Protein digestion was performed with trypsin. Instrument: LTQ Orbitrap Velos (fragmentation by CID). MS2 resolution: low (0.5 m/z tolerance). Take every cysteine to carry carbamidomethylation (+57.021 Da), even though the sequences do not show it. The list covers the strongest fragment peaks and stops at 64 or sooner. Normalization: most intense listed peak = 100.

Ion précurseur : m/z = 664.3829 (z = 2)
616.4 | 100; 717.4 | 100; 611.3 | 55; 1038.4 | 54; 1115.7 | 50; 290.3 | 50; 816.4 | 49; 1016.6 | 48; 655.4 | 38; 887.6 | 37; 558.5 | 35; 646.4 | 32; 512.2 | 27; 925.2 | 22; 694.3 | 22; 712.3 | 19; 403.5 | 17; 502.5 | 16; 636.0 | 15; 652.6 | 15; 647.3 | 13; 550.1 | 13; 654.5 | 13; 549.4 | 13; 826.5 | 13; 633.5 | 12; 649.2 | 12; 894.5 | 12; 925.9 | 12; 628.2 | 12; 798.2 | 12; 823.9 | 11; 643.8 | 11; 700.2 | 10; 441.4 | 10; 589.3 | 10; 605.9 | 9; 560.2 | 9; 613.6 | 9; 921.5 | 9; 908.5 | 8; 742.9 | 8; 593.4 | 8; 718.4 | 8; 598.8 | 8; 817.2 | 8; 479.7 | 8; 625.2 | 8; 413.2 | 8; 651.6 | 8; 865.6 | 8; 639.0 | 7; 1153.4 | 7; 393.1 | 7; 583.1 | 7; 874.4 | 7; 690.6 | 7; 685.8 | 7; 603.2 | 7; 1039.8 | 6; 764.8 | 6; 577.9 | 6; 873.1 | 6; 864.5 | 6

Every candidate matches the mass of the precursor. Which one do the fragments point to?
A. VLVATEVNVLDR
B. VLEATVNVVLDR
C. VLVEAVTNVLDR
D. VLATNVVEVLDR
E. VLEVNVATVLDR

C = VLVEAVTNVLDR. How many b and y ions does each candidate match? 13 for A, 11 for B, 18 for C, 10 for D and 13 for E.

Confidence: very high
Peak identities: [(290.3, "y2 +DR"), (403.5, "y3 +L"), (502.5, "y4 +V"), (616.4, "y5 +N"), (717.4, "y6 +T"), (816.4, "y7 +V"), (887.6, "y8 +A"), (1016.6, "y9 +E"), (1115.7, "y10 +V"), (558.5, "y10²⁺"), (441.4, "b4"), (512.2, "b5 +A"), (611.3, "b6 +V"), (712.3, "b7 +T"), (826.5, "b8 +N"), (593.4, "b6-H2O"), (694.3, "b7-H2O"), (908.5, "b9-NH3"), (413.2, "a4"), (655.4, "p-H2O²⁺"), (718.4, "y6 isotope")]